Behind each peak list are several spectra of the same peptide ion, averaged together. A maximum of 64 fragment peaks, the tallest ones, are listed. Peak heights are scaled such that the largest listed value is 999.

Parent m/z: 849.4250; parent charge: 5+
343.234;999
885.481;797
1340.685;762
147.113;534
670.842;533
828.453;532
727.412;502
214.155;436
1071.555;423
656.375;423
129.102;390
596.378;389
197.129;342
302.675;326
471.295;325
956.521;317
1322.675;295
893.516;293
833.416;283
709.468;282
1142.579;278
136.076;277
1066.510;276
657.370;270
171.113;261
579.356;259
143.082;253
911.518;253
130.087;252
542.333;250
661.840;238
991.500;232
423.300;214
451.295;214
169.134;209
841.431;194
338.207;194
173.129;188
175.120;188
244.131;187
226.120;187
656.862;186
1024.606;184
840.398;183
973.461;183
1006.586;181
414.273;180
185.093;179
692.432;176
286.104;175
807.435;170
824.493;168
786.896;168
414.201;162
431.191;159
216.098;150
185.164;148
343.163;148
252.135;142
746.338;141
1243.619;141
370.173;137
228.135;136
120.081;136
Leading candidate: QILLQIDSLSSGGAAAQSTSGDQSGVAASTTPTADAGTANAGAPVK (strong, 90%)
Share of listed intensity explained: 74%
Residues whose order the peaks leave open: Q1-Q5, S10-T31, P44-V45
Ions assigned:
ion	m/z
y1	147.113
y3	343.234
y4	414.273
y5	471.295
y6	542.333
y7	656.375
y8	727.412
y9	828.453
y10	885.481
y11	956.521
y12	1071.555
y13	1142.579
y14	1243.619
y15	1340.685
y15^2	670.842
b5	596.378
b6	709.468
b7	824.493
b8	911.518
b9	1024.606
y1-18	129.102
y1-17	130.087
y15-18	1322.675
y15-18^2	661.840
b3-17	338.207
b4-17	451.295
b5-17	579.356
b6-17	692.432
b8-18	893.516
b9-18	1006.586
a2	214.155
internal-AA	143.082
internal-PV-28	169.134
internal-VA	171.113
internal-PV	197.129
internal-QS	216.098
internal-GAP	226.120
internal-GVA	228.135
internal-SGV	244.131
y7+i	657.370

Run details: The sample was obtained from Escherichia coli. Peptides were fragmented with HCD.